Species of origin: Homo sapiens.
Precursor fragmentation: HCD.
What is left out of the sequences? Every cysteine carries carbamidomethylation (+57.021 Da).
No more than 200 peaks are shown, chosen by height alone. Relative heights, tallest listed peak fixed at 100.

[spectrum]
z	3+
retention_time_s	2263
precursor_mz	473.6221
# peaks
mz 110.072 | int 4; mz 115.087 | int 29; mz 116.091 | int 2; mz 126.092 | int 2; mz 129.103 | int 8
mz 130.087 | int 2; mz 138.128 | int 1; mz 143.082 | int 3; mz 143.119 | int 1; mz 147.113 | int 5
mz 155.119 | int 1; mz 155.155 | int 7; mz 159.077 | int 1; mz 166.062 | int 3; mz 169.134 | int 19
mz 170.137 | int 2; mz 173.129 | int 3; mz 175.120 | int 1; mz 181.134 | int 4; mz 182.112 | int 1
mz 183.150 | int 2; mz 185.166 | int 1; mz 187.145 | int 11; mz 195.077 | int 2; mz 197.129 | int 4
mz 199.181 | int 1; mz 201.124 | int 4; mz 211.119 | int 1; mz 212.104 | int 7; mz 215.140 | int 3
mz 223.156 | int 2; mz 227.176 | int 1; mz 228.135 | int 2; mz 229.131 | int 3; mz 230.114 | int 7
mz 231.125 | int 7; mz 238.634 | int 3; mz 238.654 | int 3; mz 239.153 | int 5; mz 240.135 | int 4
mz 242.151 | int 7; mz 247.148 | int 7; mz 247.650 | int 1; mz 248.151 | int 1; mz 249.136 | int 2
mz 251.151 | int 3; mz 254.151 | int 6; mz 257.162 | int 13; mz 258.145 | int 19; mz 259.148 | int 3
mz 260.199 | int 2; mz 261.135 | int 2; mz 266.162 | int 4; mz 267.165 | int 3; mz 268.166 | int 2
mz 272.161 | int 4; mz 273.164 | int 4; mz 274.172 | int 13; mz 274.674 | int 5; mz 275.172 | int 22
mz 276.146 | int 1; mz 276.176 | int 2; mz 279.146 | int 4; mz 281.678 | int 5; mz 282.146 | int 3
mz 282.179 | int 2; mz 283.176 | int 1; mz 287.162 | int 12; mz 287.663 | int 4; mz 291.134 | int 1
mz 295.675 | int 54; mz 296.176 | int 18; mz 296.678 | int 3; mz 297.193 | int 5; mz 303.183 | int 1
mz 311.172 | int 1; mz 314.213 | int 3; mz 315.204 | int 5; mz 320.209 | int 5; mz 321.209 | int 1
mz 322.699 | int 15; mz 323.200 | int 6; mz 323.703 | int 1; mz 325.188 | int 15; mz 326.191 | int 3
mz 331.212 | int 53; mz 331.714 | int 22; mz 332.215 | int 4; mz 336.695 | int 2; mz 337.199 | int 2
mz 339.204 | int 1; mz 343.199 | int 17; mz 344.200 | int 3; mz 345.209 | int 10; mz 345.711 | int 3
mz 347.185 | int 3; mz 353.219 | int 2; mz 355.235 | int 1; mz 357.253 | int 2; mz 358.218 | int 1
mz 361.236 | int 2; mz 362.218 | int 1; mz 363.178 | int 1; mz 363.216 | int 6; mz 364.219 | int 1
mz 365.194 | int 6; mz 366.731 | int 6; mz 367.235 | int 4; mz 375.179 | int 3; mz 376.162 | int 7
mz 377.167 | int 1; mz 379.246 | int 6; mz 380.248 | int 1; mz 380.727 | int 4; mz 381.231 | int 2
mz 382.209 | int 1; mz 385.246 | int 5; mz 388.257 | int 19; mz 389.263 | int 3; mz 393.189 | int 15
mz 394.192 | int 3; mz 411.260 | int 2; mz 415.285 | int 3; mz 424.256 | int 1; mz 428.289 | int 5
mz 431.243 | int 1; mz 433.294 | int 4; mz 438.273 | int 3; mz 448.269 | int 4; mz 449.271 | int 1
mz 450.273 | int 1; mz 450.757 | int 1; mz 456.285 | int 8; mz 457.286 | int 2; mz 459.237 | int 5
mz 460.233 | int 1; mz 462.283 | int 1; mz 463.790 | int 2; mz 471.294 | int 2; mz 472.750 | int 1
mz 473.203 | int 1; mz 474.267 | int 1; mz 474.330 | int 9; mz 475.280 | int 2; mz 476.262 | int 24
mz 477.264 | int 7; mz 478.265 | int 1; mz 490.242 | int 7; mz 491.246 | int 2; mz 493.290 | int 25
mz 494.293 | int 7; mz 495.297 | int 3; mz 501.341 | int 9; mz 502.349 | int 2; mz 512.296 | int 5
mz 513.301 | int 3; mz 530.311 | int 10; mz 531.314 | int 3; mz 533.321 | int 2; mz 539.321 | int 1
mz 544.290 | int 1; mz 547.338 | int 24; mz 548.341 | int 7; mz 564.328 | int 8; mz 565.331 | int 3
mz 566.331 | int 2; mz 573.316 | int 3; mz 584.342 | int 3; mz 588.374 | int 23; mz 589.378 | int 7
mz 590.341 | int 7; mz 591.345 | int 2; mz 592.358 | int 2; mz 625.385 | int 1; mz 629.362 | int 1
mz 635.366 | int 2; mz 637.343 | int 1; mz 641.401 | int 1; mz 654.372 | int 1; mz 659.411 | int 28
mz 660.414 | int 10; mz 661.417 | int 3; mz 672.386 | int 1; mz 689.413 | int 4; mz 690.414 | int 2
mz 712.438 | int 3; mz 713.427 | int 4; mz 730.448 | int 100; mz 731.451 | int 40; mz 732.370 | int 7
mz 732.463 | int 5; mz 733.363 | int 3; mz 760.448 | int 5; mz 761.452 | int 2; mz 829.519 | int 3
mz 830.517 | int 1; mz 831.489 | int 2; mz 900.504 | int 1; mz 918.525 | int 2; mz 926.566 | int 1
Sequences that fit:
1) KHINPVAASLIQK 0.99
Theoretical neutral mass: 1417.8405 Da; Bonds covered: 11 of 12; From protein: Serine/threonine-protein kinase PLK1 (PLK1, P53350); Position in protein: 272-284
Peak identities: 147.11 [y1]; 275.17 [y2]; 388.26 [y3]; 501.34 [y4]; 588.37 [y5]; 659.41 [y6]; 730.45 [y7]; 829.52 [y8]; 926.57 [y9]; 463.79 [y9^2]; 266.16 [b2]; 379.25 [b3]; 493.29 [b4]; 247.15 [b4^2]; 590.34 [b5]; 295.68 [b5^2]; 689.41 [b6]; 345.21 [b6^2]; 760.45 [b7]; 380.73 [b7^2]; 831.49 [b8]; 918.53 [b9]; 129.10 [y1-18]; 130.09 [y1-17]; 257.16 [y2-18]; 258.15 [y2-17]; 641.40 [y6-18]; 712.44 [y7-18]; 713.43 [y7-17]; 512.30 [y10-17^2]; 249.14 [b2-17]; 361.24 [b3-18]; 362.22 [b3-17]; 475.28 [b4-18]; 476.26 [b4-17]; 238.63 [b4-17^2]; 573.32 [b5-17]; 287.16 [b5-17^2]; 672.39 [b6-17]; 336.70 [b6-17^2]; 900.50 [b9-18]; 450.76 [b9-18^2]; 661.42 [a6]; 115.09 [internal AA-28]; 143.08 [internal AA]; 159.08 [internal AS]; 169.13 [internal PV-28]; 173.13 [internal SL-28]; 197.13 [internal PV]; 199.18 [internal LI-28]; 201.12 [internal SL]; 212.10 [internal NP]; 223.16 [internal HI-28]; 227.18 [internal LI]; 228.14 [internal IN]; 230.11 [internal AAS]; 242.15 [internal IQ]; 251.15 [internal HI]; 254.15 [internal ASL-18]; 268.17 [internal PVA]; 272.16 [internal ASL]; 311.17 [internal NPV]; 325.19 [internal INP]; 339.20 [internal PVAA]; 343.20 [internal AASL]; 355.24 [internal LIQ]; 365.19 [internal HIN]; 382.21 [internal NPVA]; 385.25 [internal ASLI]; 424.26 [internal INPV]; 539.32 [internal PVAASL]; 110.07 [imm. H]; 116.09 [internal AA-28 isotope]; 170.14 [internal PV-28 isotope]; 247.65 [b4^2 isotope]; 259.15 [y2-17 isotope]; 276.18 [y2 isotope]; 287.66 [b5-17^2 isotope]; 296.18 [b5^2 isotope]; 296.68 [b5^2 2nd isotope]; 326.19 [internal INP isotope]; 344.20 [internal AASL isotope]; 345.71 [b6^2 isotope]; 380.25 [b3 isotope]; 381.23 [b7^2 isotope]; 389.26 [y3 isotope]; 477.26 [b4-17 isotope]; 478.27 [b4-17 2nd isotope]; 494.29 [b4 isotope]; 495.30 [b4 2nd isotope]; 502.35 [y4 isotope]; 589.38 [y5 isotope]; 591.35 [b5 isotope]; 660.41 [y6 isotope]; 690.41 [b6 isotope]; 731.45 [y7 isotope]; 761.45 [b7 isotope]; 830.52 [y8 isotope]